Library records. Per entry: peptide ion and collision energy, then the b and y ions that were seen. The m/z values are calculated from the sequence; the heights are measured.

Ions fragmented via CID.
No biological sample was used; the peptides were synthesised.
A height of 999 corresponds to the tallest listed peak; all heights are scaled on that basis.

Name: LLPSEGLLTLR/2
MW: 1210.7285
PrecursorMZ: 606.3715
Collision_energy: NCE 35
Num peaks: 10
227.175 20 b2
389.251 20 y3
493.287 999 y9^2
502.335 20 y4
540.303 20 b5
597.324 90 b6
672.440 20 y6
710.408 10 b7
823.492 20 b8
985.568 140 y9

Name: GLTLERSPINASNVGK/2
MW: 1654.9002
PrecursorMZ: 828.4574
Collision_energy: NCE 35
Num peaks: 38
272.160 63 b3
303.203 174 y3
385.245 32 b4
401.725 48 y8^2
417.246 127 y4
427.740 16 b8^2
484.282 48 b9^2
504.278 365 y5
514.287 79 b5
541.304 95 b10^2
571.817 380 y11^2
575.315 301 y6
576.822 270 b11^2
620.338 111 b12^2
636.339 79 y12^2
670.388 460 b6
677.360 206 b13^2
689.358 523 y7
692.881 206 y13^2
726.894 380 b14^2
743.405 365 y14^2
755.405 190 b15^2
757.420 523 b7
799.947 63 y15^2
802.442 159 y8
854.473 63 b8
899.495 380 y9
967.557 999 b9
986.527 380 y10
1081.600 602 b10
1142.628 270 y11
1152.637 698 b11
1239.669 428 b12
1271.670 127 y12
1353.712 523 b13
1384.754 16 y13
1452.781 793 b14
1509.802 301 b15

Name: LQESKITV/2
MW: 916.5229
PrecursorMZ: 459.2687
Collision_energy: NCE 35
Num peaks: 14
219.134 69 y2
242.150 379 b2
274.176 92 y5^2
332.218 23 y3
350.205 34 b6^2
371.193 92 b3
400.729 310 b7^2
402.727 999 y7^2
547.345 149 y5
586.320 34 b5
676.388 873 y6
699.404 149 b6
800.451 138 b7
804.446 34 y7

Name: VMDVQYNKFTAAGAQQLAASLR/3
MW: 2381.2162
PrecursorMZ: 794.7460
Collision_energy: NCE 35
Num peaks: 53
259.158 10 y5^2
288.203 60 y2
315.700 10 y6^2
346.143 20 b3
375.235 360 y3
443.759 40 y8^2
445.212 20 b4
446.272 430 y4
479.277 20 y9^2
489.739 10 b8^2
507.788 40 y10^2
517.309 470 y5
543.307 60 y11^2
563.273 20 b9^2
573.270 60 b5
578.825 50 y12^2
613.797 60 b10^2
629.349 50 y13^2
630.393 320 y6
649.316 90 b11^2
684.834 190 b12^2
702.883 70 y14^2
713.345 140 b13^2
736.333 90 b6
748.864 160 b14^2
758.452 340 y7
766.931 370 y15^2
812.893 80 b15^2
823.952 40 y16^2
850.376 50 b7
876.922 210 b16^2
886.510 280 y8
905.484 140 y17^2
933.464 789 b17^2
957.548 170 y9
969.513 949 y18^2
978.471 70 b8
1004.501 999 b19^2
1014.569 330 y10
1019.047 70 y19^2
1048.017 370 b20^2
1076.561 80 y20^2
1085.606 110 y11
1104.560 260 b21^2
1125.540 50 b9
1142.081 20 y21^2
1156.643 40 y12
1226.587 70 b10
1257.691 20 y13
1297.625 60 b11
1368.662 80 b12
1425.683 20 b13
1496.720 20 b14

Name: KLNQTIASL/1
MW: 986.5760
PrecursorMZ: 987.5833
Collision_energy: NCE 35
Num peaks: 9
356.229 30 b3
484.288 180 b4
585.336 120 b5
632.361 10 y6
698.420 929 b6
746.404 30 y7
769.457 999 b7
856.489 979 b8
859.488 20 y8

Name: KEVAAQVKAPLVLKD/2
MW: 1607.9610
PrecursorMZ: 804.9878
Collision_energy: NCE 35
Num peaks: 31
258.145 20 b2
262.140 70 y2
357.213 40 b3
375.224 90 y3
428.250 40 b4
474.292 50 y4
499.287 90 b5
511.803 20 b10^2
587.376 10 y5
591.366 20 y11^2
617.880 100 b12^2
627.346 120 b6
674.422 420 b13^2
676.419 160 y13^2
684.429 230 y6
726.414 310 b7
738.469 999 b14^2
740.940 220 y14^2
755.466 200 y7
854.509 160 b8
883.561 240 y8
925.547 220 b9
982.630 150 y9
1110.688 130 y10
1135.683 110 b11
1181.725 120 y11
1234.752 380 b12
1252.762 110 y12
1347.836 300 b13
1351.831 80 y13
1480.873 20 y14

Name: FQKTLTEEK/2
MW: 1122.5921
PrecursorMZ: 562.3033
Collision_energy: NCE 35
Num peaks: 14
276.134 420 b2
404.229 30 b3
405.198 60 y3
424.740 60 y7^2
489.251 50 b8^2
505.277 60 b4
506.246 110 y4
618.361 40 b5
619.330 130 y5
719.409 50 b6
720.377 549 y6
848.451 999 b7
976.531 20 y8
977.494 70 b8

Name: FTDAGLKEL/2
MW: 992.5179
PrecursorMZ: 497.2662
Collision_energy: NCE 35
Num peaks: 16
249.123 382 b2
261.145 132 y2
364.150 147 b3
373.208 44 y7^2
389.239 353 y3
423.732 103 y8^2
431.719 558 b8^2
435.187 220 b4
502.324 29 y4
559.345 455 y5
605.293 294 b6
630.382 250 y6
733.388 191 b7
745.409 999 y7
846.457 118 y8
862.430 543 b8

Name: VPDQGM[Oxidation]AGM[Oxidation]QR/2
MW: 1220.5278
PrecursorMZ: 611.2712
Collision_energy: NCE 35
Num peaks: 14
303.178 38 y2
312.155 57 b3
440.214 57 b4
450.213 38 y3
497.235 19 b5
507.234 113 y4
513.211 38 y9^2
561.737 999 y10^2
578.271 132 y5
715.308 19 b7
725.307 38 y6
782.328 189 y7
910.387 94 y8
1025.414 94 y9